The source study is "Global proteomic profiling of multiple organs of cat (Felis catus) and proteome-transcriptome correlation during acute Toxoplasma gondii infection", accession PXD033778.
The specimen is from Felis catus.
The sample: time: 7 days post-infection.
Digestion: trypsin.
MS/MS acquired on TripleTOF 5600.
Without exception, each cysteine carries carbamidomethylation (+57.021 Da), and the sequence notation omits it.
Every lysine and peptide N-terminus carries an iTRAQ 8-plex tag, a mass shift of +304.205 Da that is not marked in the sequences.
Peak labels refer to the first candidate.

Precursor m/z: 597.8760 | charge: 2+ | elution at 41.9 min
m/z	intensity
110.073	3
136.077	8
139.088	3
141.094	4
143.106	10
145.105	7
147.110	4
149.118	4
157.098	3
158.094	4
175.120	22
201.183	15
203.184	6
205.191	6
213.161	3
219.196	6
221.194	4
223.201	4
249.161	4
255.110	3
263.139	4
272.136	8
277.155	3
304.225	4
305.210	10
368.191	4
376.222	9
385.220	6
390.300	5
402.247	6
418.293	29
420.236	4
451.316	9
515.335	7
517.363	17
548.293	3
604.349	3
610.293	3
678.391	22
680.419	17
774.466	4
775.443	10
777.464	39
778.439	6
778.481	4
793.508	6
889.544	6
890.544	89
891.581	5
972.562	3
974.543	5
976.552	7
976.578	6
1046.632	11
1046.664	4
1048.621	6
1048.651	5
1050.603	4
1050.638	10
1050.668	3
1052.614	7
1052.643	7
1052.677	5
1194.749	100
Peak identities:
prec 1194.749
y6 777.464
b1 418.293
y5 678.391
y1 175.120
b2 517.363
b3 680.419
cleaved tag 305.210
int. VYI 376.222
imm(Y) 136.077
y2-NH3 272.136
y4 515.335
b4 793.508
y3-NH3 385.220
y3 402.247
a1 390.300
y1-NH3 158.094
Candidate: LVYILNR (high) / IVYLLNR (very low) / LVYLLNR (very low)
I/L variants: identical fragment masses.
Monoisotopic mass: 1193.7439 Da; Error: -5.4 ppm; Share of listed intensity explained: 49%; Backbone bonds with an ion: 5 of 6; Stretches of unproven order: L5-N6